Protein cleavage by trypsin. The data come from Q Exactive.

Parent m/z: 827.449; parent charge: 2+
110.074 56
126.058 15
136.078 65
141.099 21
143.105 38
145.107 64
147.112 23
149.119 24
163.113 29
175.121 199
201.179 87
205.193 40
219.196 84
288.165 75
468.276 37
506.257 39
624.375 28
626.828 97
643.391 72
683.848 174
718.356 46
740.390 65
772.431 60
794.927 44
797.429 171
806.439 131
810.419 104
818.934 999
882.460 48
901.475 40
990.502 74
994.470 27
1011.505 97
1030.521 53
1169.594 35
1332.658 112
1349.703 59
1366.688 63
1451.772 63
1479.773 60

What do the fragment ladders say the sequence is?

Precursor at m/z 827.449 and 2+, hence neutral mass 1652.883 Da.

y series, read from the C-terminus, beginning at water plus a proton (19.018):
y1 175.121: +156.103 = R
y ion 643.391: +468.270 = a stretch that the mass alone does not identify
y ion 772.431: +129.040 = E
y ion 901.475: +129.044 = E
y ion 1030.521: +129.046 = E
What remains between the final y ion and the whole peptide (MH+)? 623.37 = a gap, perhaps R + Y, after taking off the terminal +304.21

The b series goes from the N-terminus, and its starting value is a proton (1.007):
b1 468.276: +467.269 = Y with the terminal +304.21
b2 624.375: +156.099 = R
b4 882.460: +258.085 = possibly E + E
b5 1011.505: +129.045 = E
b ion 1366.688: +355.183 = a stretch that the mass alone does not identify
b ion 1479.773: +113.085 = L/I
From the last b ion to the whole peptide (MH+ - H2O): 156.11 = R

These steps get as far as [+304.2054]-YREEE<355.183>LR, leaving the gaps open. L stands for leucine or isoleucine, which have the same mass.

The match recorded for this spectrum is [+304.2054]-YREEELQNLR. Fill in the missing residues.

Gap 355.183 -> LQN (355.186)
Its calculated mass is 1652.879 Da, and the precursor gives 1652.883.

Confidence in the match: very high, 99%
What each peak is: y1 175.12, b1 468.28, b5++ 506.26, b2 624.38, b7++ 626.83, y5 643.39, b8++ 683.85, b9++ 740.39, y6 772.43, precursor-NH3++ 818.93, b4 882.46, y7 901.48, b5-NH3 994.47, b5 1011.51, y8 1030.52, y9-NH3 1169.59, b8 1366.69, a9 1451.77, b9 1479.77